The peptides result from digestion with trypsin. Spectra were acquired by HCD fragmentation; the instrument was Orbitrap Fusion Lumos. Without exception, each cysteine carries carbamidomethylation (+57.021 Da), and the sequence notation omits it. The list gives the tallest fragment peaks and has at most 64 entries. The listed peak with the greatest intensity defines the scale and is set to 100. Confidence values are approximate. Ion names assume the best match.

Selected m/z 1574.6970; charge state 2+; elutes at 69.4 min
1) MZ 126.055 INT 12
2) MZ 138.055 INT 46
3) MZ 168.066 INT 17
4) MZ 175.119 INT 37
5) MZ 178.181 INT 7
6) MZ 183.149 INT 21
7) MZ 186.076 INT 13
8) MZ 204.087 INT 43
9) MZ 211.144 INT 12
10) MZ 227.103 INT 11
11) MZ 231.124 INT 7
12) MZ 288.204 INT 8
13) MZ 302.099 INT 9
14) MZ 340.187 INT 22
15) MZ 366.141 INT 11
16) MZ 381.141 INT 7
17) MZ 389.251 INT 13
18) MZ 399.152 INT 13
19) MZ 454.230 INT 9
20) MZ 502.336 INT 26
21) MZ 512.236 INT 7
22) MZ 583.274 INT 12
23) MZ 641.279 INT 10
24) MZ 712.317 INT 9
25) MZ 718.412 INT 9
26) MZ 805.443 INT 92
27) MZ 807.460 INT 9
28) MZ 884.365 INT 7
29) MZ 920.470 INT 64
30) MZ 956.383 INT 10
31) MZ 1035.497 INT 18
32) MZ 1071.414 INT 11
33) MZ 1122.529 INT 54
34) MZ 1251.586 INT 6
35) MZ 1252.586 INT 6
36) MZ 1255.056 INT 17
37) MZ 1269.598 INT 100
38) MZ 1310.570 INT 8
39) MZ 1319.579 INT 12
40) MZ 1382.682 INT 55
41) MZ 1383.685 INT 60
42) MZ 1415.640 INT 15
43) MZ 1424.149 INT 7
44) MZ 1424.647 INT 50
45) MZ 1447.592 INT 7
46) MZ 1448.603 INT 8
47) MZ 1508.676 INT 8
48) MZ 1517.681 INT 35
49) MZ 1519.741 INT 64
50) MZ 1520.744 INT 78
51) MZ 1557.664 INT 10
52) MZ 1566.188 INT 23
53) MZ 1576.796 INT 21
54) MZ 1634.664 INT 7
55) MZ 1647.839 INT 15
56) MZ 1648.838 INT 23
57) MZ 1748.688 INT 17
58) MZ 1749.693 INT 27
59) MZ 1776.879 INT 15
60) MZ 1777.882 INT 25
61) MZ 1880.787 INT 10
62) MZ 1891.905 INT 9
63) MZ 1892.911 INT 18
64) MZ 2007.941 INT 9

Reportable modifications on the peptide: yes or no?
No, nothing to report.

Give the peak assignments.
175.119 y1 | 183.149 int(PI-28) | 211.144 int(PI) | 227.103 int(EP) | 288.204 y2 | 302.099 b3 | 340.187 int(EPI) | 381.141 b4-18 | 389.251 y3 | 399.152 b4 | 454.230 int(PIEN) | 502.336 y4 | 512.236 b5 | 583.274 int(PIENE) | 641.279 b6 | 712.317 int(PIENEE) | 718.412 y6 | 805.443 y7 | 884.365 b8 | 920.470 y8 | 1035.497 y9 | 1122.529 y10 | 1251.586 y11-18 | 1252.586 y11-18 M+1 | 1269.598 y11 | 1310.570 y22-17^2 | 1382.682 y12 | 1383.685 y12 M+1 | 1415.640 y24-17^2 | 1424.149 y24^2 | 1508.676 y26-17^2 | 1519.741 y13 | 1520.744 y13 M+1 | 1566.188 parent-17^2 | 1647.839 y14 | 1648.838 y14 M+1 | 1748.688 b15-18 | 1749.693 b15-18 M+1 | 1776.879 y15 | 1777.882 y15 M+1 | 1891.905 y16 | 1892.911 y16 M+1

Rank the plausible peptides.
DGEPIENEEEDDEKHIFSDDSSELTIR
Conf.: 99%

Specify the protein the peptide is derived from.
Neural cell adhesion molecule 1 (Ncam1, P13595, Mus musculus), residues 250 to 276.

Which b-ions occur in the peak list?
b3, b4, b5, b6 and b8.

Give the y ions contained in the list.
y1, y2, y3, y4, y6, y7, y8, y9, y10, y11, y12, y13, y14, y15, y16 and y24.